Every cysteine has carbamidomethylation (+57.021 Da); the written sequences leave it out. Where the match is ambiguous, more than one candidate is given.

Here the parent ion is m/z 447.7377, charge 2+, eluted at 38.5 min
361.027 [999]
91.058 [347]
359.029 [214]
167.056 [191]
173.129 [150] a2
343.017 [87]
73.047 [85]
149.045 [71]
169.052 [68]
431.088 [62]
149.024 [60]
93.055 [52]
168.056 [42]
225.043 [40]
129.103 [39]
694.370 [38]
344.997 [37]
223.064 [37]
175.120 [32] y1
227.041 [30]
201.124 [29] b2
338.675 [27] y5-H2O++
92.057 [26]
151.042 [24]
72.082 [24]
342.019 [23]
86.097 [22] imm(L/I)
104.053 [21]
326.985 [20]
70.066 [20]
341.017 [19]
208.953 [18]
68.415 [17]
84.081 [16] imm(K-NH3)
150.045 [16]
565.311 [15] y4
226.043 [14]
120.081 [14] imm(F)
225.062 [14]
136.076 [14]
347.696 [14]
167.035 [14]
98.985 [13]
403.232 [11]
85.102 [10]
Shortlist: {"SIEFKDR": "90%"}
Formula: C39H63N11O13; Theoretical neutral mass: 893.4607 Da; Precursor mass error: +0.2 ppm; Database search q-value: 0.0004

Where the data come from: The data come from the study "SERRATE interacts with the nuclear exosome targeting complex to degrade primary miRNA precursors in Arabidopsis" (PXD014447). In terms of species, the sample is from Arabidopsis thaliana. Proteolytic enzyme: trypsin. The instrument was Q Exactive.